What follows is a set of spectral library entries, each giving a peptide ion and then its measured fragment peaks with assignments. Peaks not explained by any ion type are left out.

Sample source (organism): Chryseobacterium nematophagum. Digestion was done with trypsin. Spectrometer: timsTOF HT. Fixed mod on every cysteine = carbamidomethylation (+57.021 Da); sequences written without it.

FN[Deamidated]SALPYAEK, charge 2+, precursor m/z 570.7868
mz[256.091]=4 int. N[Deamidated]SA-H2O
mz[274.104]=5 int. N[Deamidated]SA
mz[347.194]=10 y3
mz[403.159]=5 b4-H2O
mz[461.200]=13 int. PYAE
mz[493.223]=7 y4-NH3
mz[510.262]=11 y4
mz[516.243]=4 b5-H2O
mz[534.254]=6 b5
mz[589.296]=5 y5-H2O
mz[607.309]=100 y5
mz[720.391]=27 y6
mz[791.431]=14 y7
mz[878.466]=26 y8
mz[993.490]=54 y9
mz[1140.558]=28 parent
Probability: 0.99

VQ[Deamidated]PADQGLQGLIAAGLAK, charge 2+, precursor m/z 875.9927
mz[284.122]=1 int. PAD
mz[388.258]=2 y4
mz[412.184]=2 int. PADQ
mz[459.294]=2 y5
mz[530.330]=4 y6
mz[640.295]=2 b6
mz[643.416]=3 y7
mz[697.317]=1 b7
mz[813.520]=6 y9
mz[938.463]=1 b9
mz[941.581]=5 y10
mz[1054.663]=2 y11
mz[1111.682]=5 y12
mz[1354.760]=1 y14
mz[1504.838]=6 y16-H2O
mz[1522.862]=100 y16
mz[1750.974]=8 parent
Probability: 0.95

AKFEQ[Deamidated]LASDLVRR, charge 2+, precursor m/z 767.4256
mz[525.359]=30 y4-H2O
mz[526.346]=17 y4-NH3
mz[543.376]=100 y4
mz[594.327]=39 y10(2+)
mz[605.292]=15 b5
mz[667.859]=53 y11(2+)
mz[700.359]=17 b6-H2O
mz[718.382]=40 b6
mz[723.398]=36 y12-NH3(2+)
mz[789.414]=15 b7
mz[799.435]=16 y7-NH3
mz[816.468]=50 y7
mz[912.540]=15 y8-NH3
mz[929.546]=21 y8
mz[991.474]=71 b9
mz[1058.608]=19 y9
mz[1187.639]=35 y10
Probability: 0.99

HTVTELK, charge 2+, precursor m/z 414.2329
mz[239.112]=19 b2
mz[242.185]=7 y2-H2O
mz[260.199]=8 y2
mz[320.169]=12 b3-H2O
mz[389.242]=18 y3
mz[405.225]=4 parent-H2O(2+)
mz[421.218]=76 b4-H2O
mz[439.229]=53 b4
mz[490.281]=12 y4
mz[540.281]=18 a5
mz[550.265]=100 b5-H2O
mz[568.276]=82 b5
mz[589.350]=23 y5
mz[653.361]=19 a6
mz[663.344]=9 b6-H2O
mz[672.393]=19 y6-H2O
mz[681.358]=18 b6
mz[690.405]=83 y6
Probability: 0.99